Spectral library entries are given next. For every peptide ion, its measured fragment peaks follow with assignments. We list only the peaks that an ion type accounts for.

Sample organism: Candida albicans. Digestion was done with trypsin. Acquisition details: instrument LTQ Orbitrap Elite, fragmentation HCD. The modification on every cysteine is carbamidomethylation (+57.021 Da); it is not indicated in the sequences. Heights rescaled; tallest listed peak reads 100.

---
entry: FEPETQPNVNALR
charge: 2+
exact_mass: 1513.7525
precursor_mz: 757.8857
mass: [101.072,102.056,120.082,175.120,249.125,277.119,310.141,327.169,328.152,392.229,456.209,473.286,572.360,610.826,619.832,783.452,911.511,1012.560,1042.482,1141.605,1238.658]
i: [11.8,7.1,35.9,17.6,24.6,11.2,9.8,3.5,17.2,4.2,14.7,6.3,3.6,9.1,23.4,100.0,14.3,30.7,3.8,10.3,24.2]
ion: ["imm Q","imm E","imm F","y1","a2","b2","internal PET-H2O","internal TQP","internal PET","y7++","internal PETQ","y4","y5","y11-H2O++","y11++","y7","y8","y9","b9","y10","y11"]
Est. probability: 99%